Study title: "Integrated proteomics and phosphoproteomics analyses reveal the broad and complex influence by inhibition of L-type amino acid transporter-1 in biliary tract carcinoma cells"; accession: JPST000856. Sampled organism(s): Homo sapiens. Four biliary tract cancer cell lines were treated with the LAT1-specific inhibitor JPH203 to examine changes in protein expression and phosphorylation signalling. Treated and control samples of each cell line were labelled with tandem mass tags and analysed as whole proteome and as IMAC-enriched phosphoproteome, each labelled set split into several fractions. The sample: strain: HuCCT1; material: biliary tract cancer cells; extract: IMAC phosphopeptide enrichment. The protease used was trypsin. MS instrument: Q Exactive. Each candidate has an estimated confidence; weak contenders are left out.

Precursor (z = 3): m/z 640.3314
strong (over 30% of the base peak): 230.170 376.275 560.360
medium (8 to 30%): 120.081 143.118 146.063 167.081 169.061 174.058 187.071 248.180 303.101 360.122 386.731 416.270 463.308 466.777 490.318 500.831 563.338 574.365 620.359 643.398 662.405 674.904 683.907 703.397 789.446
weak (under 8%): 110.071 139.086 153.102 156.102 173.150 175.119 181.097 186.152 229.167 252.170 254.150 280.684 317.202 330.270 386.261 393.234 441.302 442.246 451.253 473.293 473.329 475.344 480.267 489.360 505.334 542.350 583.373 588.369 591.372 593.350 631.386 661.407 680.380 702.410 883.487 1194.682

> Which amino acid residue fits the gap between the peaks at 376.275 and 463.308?
That is a gap of 87.033, so it matches serine (S) (residue mass 87.032).

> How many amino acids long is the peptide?
Residue count: 12.

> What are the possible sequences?
1. (+42.01)-MEGISNFK(+229.16)T(+79.97)PSK(+229.16)	0.98

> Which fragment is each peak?
376.275: y1, 463.308: y2, 560.360: y3, 280.684: y3^2, 680.380: y7^2, 174.058: b1, 303.101: b2, 360.122: b3, 542.350: y3-H2O, 643.398: y4-H3PO4, 500.831: y5-H3PO4^2, 574.365: y6-H3PO4^2, 631.386: y7-H3PO4^2, 674.904: y8-H3PO4^2, 146.063: a1, 169.061: int. EG-H2O, 187.071: int. EG, 505.334: int. FK(+229.16), 120.081: immonium F, 230.170: tag ion

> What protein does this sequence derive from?
Lymphokine-activated killer T-cell-originated protein kinase (PBK, Q96KB5), residues 1 to 12.

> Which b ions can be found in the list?
b1, b2 and b3.